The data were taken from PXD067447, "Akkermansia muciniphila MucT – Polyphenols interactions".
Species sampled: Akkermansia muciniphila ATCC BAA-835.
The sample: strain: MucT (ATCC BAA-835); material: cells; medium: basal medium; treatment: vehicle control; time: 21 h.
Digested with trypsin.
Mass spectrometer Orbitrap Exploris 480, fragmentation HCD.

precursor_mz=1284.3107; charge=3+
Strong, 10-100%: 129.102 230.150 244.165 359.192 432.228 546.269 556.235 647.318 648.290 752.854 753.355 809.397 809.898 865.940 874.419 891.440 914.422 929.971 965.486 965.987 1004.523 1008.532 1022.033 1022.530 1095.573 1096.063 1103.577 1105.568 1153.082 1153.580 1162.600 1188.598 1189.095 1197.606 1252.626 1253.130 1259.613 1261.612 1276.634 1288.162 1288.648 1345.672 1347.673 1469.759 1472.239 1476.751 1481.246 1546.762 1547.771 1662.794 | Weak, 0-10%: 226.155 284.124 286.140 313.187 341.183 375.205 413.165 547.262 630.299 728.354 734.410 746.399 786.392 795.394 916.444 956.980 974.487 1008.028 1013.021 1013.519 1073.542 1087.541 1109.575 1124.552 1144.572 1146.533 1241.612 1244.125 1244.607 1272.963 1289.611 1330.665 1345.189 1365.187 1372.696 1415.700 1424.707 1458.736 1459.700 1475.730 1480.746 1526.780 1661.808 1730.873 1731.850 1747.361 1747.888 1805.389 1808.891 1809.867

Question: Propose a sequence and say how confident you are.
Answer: TKEPGSQGEPLHQDIIQALFDAQANGTLPFTNGMPK
Reliability: firm

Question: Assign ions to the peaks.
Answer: {"y2": 244.17, "y3": 375.21, "y4": 432.23, "y5": 546.27, "y6": 647.32, "y8": 891.44, "y9": 1004.52, "y10": 1105.57, "y11": 1162.60, "y12": 1276.63, "y13": 1347.67, "y14": 1475.73, "y15": 1546.76, "y16": 1661.81, "b2": 230.15, "b3": 359.19, "b7": 728.35, "b9": 914.42, "b11": 1124.55, "b12": 1261.61, "b14^2": 752.85, "b15^2": 809.40, "b16": 1730.87, "b16^2": 865.94, "b17^2": 929.97, "b18^2": 965.49, "b19^2": 1022.03, "b20^2": 1095.57, "b21^2": 1153.08, "b22^2": 1188.60, "b23^2": 1252.63, "b28^2": 1480.75, "y1-H2O": 129.10, "y2-H2O": 226.16, "y6-NH3": 630.30, "y8-NH3": 874.42, "y11-H2O": 1144.57, "y12-NH3": 1259.61, "b3-H2O": 341.18, "b12-NH3": 1244.61, "b18-NH3^2": 956.98, "b19-H2O^2": 1013.02, "b19-NH3^2": 1013.52, "b23-NH3^2": 1244.13, "b27-NH3^2": 1415.70, "b28-NH3^2": 1472.24, "int. EPG": 284.12, "int. IQA": 313.19, "int. PGSQGE": 556.24, "b14^2 iso1": 753.36, "b15^2 iso1": 809.90, "b18^2 iso1": 965.99, "b19^2 iso1": 1022.53, "b21^2 iso1": 1153.58, "b22^2 iso1": 1189.10, "b23^2 iso1": 1253.13, "b28^2 iso1": 1481.25, "y15 iso1": 1547.77}

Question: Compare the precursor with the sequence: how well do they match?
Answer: Theory gives m/z 1284.3071; the error is then +2.8 ppm.

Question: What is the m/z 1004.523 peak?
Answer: m/z 1004.523, ion y9, the last 9 residues (LPFTNGMPK), charge 1+.

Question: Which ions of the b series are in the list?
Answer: b2, b3, b7, b9, b11, b12, b14, b15, b16, b17, b18, b19, b20, b21, b22, b23 and b28.

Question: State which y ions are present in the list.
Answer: y2, y3, y4, y5, y6, y8, y9, y10, y11, y12, y13, y14, y15 and y16.